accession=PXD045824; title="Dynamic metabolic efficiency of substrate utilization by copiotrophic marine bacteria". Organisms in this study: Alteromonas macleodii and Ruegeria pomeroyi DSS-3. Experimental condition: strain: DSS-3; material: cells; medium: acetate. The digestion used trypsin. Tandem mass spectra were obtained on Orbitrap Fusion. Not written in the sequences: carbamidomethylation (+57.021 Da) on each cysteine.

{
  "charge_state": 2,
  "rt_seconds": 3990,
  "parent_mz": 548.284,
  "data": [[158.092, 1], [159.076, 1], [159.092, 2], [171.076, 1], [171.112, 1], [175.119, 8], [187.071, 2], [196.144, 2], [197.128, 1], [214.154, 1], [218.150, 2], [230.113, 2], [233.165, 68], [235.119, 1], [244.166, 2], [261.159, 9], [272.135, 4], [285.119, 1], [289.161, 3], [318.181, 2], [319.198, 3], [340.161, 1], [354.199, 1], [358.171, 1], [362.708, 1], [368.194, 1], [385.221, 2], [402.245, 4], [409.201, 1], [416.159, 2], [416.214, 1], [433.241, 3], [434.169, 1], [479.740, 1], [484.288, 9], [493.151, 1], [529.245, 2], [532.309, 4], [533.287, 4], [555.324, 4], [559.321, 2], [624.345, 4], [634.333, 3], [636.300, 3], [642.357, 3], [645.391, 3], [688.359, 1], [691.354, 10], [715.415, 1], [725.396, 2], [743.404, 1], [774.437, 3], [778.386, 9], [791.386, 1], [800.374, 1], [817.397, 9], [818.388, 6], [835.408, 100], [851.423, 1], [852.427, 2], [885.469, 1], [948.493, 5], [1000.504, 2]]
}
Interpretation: FIGSGTMINR
How sure: confident, 99%
Other possibilities: none
Mods: none
Theoretical neutral mass: 1094.5543 Da
Backbone bonds with an ion: 9 of 9
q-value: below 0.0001
Protein match: Serine protease (SPO2645, Q5LQ51)
Protein positions: 140-149
Protein's organism: Ruegeria pomeroyi
What each peak is:
* 175.12 = y1+
* 289.16 = y2+
* 402.25 = y3+
* 533.29 = y4+
* 634.33 = y5+
* 691.35 = y6+
* 778.39 = y7+
* 835.41 = y8+
* 948.49 = y9+
* 261.16 = b2+
* 318.18 = b3+
* 158.09 = y1-NH3+
* 272.14 = y2-NH3+
* 385.22 = y3-NH3+
* 817.40 = y8-H2O+
* 818.39 = y8-NH3+
* 409.20 = y8-H2O++
* 233.17 = a2+
* 159.08 = GT internal
* 171.11 = IG internal